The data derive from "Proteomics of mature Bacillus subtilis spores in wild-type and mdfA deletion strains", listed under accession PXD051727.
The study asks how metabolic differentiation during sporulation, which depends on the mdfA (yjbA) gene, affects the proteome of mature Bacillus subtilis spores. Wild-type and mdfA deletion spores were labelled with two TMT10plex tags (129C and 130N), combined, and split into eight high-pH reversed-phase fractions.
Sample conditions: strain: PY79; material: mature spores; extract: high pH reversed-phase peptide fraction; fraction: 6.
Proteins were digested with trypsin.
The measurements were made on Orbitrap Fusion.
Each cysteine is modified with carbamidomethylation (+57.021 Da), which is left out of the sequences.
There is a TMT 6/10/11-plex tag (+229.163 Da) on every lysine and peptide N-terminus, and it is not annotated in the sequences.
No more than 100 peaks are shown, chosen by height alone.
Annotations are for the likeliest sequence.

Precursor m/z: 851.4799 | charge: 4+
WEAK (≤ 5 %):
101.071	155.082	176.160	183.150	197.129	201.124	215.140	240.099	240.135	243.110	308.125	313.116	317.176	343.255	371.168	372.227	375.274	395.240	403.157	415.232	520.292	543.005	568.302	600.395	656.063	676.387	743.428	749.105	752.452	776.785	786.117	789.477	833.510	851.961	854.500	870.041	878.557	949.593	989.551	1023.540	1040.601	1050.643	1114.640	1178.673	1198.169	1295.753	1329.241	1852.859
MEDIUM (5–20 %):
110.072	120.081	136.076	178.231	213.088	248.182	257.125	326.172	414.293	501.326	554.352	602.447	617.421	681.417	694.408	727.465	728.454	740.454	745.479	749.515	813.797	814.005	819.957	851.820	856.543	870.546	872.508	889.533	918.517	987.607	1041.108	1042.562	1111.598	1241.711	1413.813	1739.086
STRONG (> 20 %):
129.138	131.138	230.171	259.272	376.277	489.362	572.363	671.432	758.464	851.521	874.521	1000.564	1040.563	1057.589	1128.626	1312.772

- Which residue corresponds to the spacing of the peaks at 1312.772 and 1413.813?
  The gap amounts to 101.041; the matching residue is threonine (T) at residue mass 101.048.

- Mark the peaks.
  376.277 y1, 489.362 y2, 617.421 y3, 745.479 y4, 874.521 y5, 987.607 y6, 1312.772 y9, 1413.813 y10, 343.255 b1, 414.293 b2, 501.326 b3, 572.363 b4, 671.432 b5, 758.464 b6, 872.508 b7, 1000.564 b8, 1057.589 b9, 1128.626 b10, 1241.711 b11, 600.395 y3-NH3, 727.465 y4-H2O, 728.454 y4-NH3, 1295.753 y9-NH3, 554.352 b4-H2O, 740.454 b6-H2O, 854.500 b7-H2O, 1040.563 b9-NH3, 1111.598 b10-NH3, 197.129 int(LT-H2O), 201.124 int(SL), 213.088 int(PD), 215.140 int(LT), 243.110 int(NQ), 257.125 int(QQ), 308.125 int(SGY), 326.172 int(PDL), 371.168 int(NQGA), 568.302 int(PDLLE), 101.071 immonium Q, 136.076 immonium Y, 230.171 intact tag, 129.138 reporter ion, 131.138 reporter ion

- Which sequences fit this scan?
  LASAVSNQGALGSLASGYLTPDLLEQQIK
Match confidence: 99%

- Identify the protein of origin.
  Probable nitronate monooxygenase (yrpB, O05413), residues 28 to 56.

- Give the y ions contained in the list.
  y1, y2, y3, y4, y5, y6, y9 and y10.

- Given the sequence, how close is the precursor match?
  The theoretical value, m/z 851.4776, yields a relative error of +2.7 ppm.

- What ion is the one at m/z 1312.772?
  m/z 1312.772: y9, the last 9 residues (PDLLEQQIK), charge 1+.